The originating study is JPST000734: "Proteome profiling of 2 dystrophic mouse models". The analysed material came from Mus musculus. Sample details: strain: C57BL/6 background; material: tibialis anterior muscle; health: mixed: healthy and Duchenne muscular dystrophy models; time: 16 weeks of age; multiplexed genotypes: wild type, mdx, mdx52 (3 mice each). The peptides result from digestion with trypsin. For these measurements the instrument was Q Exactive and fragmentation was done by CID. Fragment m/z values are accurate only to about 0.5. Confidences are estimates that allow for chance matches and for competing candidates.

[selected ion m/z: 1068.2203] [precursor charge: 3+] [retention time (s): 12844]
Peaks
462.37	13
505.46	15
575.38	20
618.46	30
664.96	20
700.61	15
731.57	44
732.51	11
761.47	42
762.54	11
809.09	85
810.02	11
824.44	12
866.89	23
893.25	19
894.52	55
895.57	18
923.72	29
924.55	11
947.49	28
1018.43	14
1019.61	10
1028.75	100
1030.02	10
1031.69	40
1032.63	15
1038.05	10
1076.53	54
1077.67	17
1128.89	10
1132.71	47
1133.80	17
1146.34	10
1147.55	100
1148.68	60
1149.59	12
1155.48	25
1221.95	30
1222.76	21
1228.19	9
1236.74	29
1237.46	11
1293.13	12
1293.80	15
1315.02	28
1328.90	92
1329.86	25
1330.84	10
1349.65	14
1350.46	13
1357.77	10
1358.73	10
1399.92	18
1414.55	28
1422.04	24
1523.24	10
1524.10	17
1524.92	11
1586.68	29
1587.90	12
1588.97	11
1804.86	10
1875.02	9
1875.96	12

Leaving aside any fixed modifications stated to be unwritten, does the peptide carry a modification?
Yes, namely a TMT 6/10/11-plex tag on the N-terminus, carbamidomethylation on C13 and a TMT 6/10/11-plex tag on K23.

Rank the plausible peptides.
#1 [TMT6plex]-MTLWWEAPLNDGC[Carbamidomethyl]APVTHYIIEK[TMT6plex] (secure, 99%)

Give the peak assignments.
1147.55 → b7
1028.75 → y16(2+)
1328.90 → y9
809.09 → y12(2+)
1148.68 → b7 isotope
894.52 → y5
1076.53 → b6
1132.71 → y7
731.57 → y4
761.47 → b4
1031.69 → y6
618.46 → y3
1221.95 → y19(2+)
923.72 → y14(2+)
1236.74 → b19(2+)
1586.68 → b11
1315.02 → y20(2+)
1414.55 → b22(2+)
947.49 → b5
1329.86 → y9 isotope
1155.48 → b18(2+)
1422.04 → y22(2+)
866.89 → y13(2+)
664.96 → y9(2+)
575.38 → b3
895.57 → y5 isotope
1399.92 → y10
1077.67 → b6 isotope
1133.80 → y7 isotope
700.61 → y10(2+)
505.46 → y2
1032.63 → y6 isotope
1349.65 → b21(2+)
462.37 → b2
1293.13 → b20(2+)
1875.96 → b14 isotope
762.54 → b4 isotope
732.51 → y4 isotope
1357.77 → b9
1128.89 → y18(2+)
1358.73 → b9 isotope
1146.34 → b18-H2O(2+)
1875.02 → b14

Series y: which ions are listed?
y2, y3, y4, y5, y6, y7, y9, y10, y12, y13, y14, y16, y18, y19, y20 and y22.

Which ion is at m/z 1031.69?
The ion at m/z 1031.69 is y6, corresponding to the last 6 residues (HYIIEK), charge 1+.

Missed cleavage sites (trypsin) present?
Missed sites: 0.

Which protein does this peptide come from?
Titin (Ttn, A2ASS6), residues 29858 to 29880.